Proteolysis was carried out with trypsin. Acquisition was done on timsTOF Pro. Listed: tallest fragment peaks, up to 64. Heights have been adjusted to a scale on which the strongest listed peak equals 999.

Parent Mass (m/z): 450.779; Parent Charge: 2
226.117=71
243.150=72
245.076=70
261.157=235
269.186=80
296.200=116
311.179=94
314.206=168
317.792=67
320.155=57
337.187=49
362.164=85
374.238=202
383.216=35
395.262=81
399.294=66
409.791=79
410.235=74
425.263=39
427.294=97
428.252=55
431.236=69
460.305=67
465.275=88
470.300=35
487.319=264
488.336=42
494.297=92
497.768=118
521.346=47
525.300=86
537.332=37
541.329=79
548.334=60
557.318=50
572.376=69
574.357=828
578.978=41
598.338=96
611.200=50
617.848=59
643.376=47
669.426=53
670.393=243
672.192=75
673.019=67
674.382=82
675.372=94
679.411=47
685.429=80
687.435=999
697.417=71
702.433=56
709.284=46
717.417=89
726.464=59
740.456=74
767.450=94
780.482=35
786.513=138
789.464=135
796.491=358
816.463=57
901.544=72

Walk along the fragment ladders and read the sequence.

The precursor at m/z 450.779, charge 2+, has a neutral mass of 899.543 Da.

y series (read from the C-terminus; start 19.018, water plus a proton):
y2 261.157: +242.139 = a gap that fits E + L/I, or K + N (order open)
y3 374.238: +113.081 = L/I
y4 487.319: +113.081 = L/I
y5 574.357: +87.038 = S
y6 687.435: +113.078 = L/I
y7 786.513: +99.078 = V
Remaining mass between the last y ion and MH+: 114.04 = N

These steps get as far as NVLSLL[242.139 Da], leaving the gaps open. L stands for leucine or isoleucine, which have the same mass.

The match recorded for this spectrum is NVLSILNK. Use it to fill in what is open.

Gap 242.139 -> NK (242.138)
Whole peptide: calculated 899.544 Da, measured 899.543.

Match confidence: 99%
Peak identities:
- 261.157: y2+
- 314.206: internal LSI
- 374.238: y3+
- 427.294: internal LSIL
- 428.252: internal SILN
- 470.300: y4-NH3+
- 487.319: y4+
- 574.357: y5+
- 669.426: y6-H2O+
- 687.435: y6+
- 786.513: y7+